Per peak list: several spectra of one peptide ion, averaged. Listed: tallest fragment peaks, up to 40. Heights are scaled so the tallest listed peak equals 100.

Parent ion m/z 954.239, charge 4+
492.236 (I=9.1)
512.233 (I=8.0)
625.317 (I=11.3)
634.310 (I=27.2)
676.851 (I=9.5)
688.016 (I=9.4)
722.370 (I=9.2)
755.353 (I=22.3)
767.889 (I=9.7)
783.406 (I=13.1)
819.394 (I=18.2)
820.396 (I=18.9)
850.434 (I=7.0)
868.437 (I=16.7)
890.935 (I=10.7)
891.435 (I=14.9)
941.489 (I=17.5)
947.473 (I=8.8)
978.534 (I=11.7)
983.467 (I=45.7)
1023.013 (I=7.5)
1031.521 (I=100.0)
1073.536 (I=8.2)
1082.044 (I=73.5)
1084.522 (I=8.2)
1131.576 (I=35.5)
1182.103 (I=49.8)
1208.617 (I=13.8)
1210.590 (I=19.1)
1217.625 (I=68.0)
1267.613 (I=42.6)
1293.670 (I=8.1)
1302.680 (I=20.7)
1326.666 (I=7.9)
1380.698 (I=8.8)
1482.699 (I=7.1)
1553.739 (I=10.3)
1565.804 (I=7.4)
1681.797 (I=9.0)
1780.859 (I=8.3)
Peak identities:
- 850.434: y7
- 978.534: y8
- 1482.699: y12
- 1553.739: y13
- 1681.797: y14
- 1780.859: y15
- 890.935: y15^2
- 947.473: y16^2
- 1031.521: y18^2
- 688.016: y18^3
- 1082.044: y19^2
- 1131.576: y20^2
- 1182.103: y21^2
- 1217.625: y22^2
- 1302.680: y24^2
- 755.353: b7
- 868.437: b8
- 983.467: b9
- 492.236: b9^2
- 1210.590: b11
- 1267.613: b12
- 634.310: b12^2
- 1380.698: b13
- 1023.013: y18-NH3^2
- 1073.536: y19-NH3^2
- 1208.617: y22-H2O^2
- 1293.670: y24-H2O^2
- 767.889: b15-H2O^2
- 512.233: int. PEDAV
- 625.317: int. PEDAVL
- 891.435: y15^2+i
Putative IDs:
1. DKPEDAVLDVQGIATVTPAIVQAC[+57.0215]TQDKQANFKDK, almost certain
Molecular formula: C164H269N45O57S | Calculated mass: 3812.9255 Da | Protein match: Acid stress chaperone HdeA (hdeA, P0AES9) | Position in protein: 64-98 | Protein's organism: Escherichia coli | Residues the ladder does not order: D1-V7, V10-Q11, P18-A19, C24-D27, Q29-K35

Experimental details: Species of origin: Escherichia coli. Fragment ions were generated by HCD.